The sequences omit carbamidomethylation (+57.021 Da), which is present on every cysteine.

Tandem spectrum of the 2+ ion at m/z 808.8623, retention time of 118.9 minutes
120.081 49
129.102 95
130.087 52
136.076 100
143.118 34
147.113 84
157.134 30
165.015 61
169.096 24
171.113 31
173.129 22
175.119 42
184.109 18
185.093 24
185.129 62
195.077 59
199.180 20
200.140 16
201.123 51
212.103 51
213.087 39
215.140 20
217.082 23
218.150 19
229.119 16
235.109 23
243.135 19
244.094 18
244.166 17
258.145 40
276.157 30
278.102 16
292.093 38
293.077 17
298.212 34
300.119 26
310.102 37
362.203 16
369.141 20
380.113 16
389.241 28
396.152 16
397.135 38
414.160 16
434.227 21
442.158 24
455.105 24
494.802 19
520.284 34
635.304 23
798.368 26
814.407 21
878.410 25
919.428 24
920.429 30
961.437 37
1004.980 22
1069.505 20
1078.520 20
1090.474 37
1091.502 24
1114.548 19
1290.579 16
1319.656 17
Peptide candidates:
1. NPDSLEYYDMLEK, firm, 99%
Theoretical neutral mass: 1615.7076 Da
Mass error: +1.5 ppm
Intensity explained: 45%
From protein: N-alpha-acetyltransferase 16, NatA auxiliary subunit (hpo-29, Q8WTL6)
Residues: 259-271
Observed mass: 1615.710 Da
Order not fixed by the main ion series: N1-P2
Explained peaks:
120.081 49 unknown
129.102 95 y1-H2O
130.087 52 y1-NH3
136.076 100 imm(Y)
143.118 34 unknown
147.113 84 y1
157.134 30 unknown
165.015 61 unknown
169.096 24 unknown
171.113 31 unknown
173.129 22 unknown
175.119 42 unknown
184.109 18 a2
185.093 24 unknown
185.129 62 unknown
195.077 59 b2-NH3
199.180 20 unknown
200.140 16 unknown
201.123 51 unknown
212.103 51 b2
213.087 39 unknown
215.140 20 unknown
217.082 23 unknown
218.150 19 unknown
229.119 16 unknown
235.109 23 unknown
243.135 19 unknown
244.094 18 unknown
244.166 17 unknown
258.145 40 y2-H2O
276.157 30 y2
278.102 16 unknown
292.093 38 unknown
293.077 17 unknown
298.212 34 unknown
300.119 26 internal-PDS
310.102 37 b3-NH3
362.203 16 unknown
369.141 20 unknown
380.113 16 unknown
389.241 28 y3
396.152 16 b4-H2O
397.135 38 b4-NH3
414.160 16 b4
434.227 21 unknown
442.158 24 internal-YYD
455.105 24 unknown
494.802 19 unknown
520.284 34 y4
635.304 23 y5
798.368 26 y6
814.407 21 unknown
878.410 25 unknown
919.428 24 unknown
920.429 30 unknown
961.437 37 y7
1004.980 22 unknown
1069.505 20 unknown
1078.520 20 unknown
1090.474 37 y8
1091.502 24 unknown
1114.548 19 unknown
1290.579 16 y10
1319.656 17 unknown

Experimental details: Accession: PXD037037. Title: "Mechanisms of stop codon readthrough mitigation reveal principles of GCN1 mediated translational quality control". The study's record names Caenorhabditis elegans and Homo sapiens. Digestion: trypsin. MS instrument: Q Exactive HF | fragmentation: HCD.